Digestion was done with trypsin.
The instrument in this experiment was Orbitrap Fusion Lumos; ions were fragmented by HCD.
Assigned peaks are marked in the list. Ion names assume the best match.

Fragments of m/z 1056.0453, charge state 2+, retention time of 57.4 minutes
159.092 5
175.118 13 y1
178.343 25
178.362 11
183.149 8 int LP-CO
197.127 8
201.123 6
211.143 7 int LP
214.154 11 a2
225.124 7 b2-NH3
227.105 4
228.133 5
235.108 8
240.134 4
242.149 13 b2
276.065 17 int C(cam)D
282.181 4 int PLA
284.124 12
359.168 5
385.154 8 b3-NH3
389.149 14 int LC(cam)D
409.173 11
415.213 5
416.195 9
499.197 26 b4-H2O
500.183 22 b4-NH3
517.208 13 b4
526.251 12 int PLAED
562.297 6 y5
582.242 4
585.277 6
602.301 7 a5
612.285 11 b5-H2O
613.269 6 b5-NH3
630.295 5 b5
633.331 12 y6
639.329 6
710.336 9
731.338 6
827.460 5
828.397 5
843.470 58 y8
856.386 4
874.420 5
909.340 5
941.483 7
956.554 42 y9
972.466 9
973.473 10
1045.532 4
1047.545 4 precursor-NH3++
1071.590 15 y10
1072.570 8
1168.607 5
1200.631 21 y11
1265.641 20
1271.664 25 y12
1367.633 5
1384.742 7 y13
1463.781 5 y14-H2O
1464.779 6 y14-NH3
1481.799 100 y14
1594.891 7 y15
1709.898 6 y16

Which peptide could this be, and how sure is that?
QLC(cam)DLPLAEDIPIASNSVR - 0.99

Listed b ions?
b2, b4 and b5.

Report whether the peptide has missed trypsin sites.
Zero missed sites.